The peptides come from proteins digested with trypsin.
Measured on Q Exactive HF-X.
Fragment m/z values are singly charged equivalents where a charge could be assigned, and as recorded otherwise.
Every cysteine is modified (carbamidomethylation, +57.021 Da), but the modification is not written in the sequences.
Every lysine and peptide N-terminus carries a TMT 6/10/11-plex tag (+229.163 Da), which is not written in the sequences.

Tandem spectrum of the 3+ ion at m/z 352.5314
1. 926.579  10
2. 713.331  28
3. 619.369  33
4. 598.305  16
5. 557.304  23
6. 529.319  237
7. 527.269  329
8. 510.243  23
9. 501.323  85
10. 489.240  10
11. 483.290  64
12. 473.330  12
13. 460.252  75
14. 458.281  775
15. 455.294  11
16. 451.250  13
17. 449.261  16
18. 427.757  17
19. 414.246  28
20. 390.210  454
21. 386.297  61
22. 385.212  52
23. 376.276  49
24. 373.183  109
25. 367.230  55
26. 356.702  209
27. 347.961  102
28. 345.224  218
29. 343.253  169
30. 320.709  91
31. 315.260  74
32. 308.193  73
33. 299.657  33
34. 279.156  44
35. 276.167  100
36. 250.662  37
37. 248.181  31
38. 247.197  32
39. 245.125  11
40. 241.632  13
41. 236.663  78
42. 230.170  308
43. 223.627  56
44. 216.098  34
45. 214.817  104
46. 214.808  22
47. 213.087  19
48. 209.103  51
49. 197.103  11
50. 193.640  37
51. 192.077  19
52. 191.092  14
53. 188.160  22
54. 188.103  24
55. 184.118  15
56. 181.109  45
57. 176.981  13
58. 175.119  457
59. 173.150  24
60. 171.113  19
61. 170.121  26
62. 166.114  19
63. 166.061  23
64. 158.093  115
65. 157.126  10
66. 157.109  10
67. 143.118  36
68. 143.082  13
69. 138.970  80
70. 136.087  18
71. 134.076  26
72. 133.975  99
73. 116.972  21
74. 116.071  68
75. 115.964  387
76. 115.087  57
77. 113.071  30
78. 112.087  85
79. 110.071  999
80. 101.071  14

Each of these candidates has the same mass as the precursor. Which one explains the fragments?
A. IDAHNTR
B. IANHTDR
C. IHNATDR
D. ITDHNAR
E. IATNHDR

A, that is, IDAHNTR. The matched b and y ions number 10 for A, 3 for B, 3 for C, 3 for D and 3 for E.

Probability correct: 99%
Annotation: 110.07 imm. H, 112.09 imm. R-NH3, 157.11 y1-H2O, 158.09 y1-NH3, 175.12 y1, 181.11 int(AH-CO), 188.10 int(NT-CO), 209.10 int(AH), 216.10 int(NT), 230.17 tag ion, 276.17 y2, 299.66 y5^2+, 315.26 a1, 343.25 b1, 373.18 y3-NH3, 390.21 y3, 458.28 b2, 501.32 a3, 510.24 y4-NH3, 527.27 y4, 529.32 b3, 598.31 y5, 713.33 y6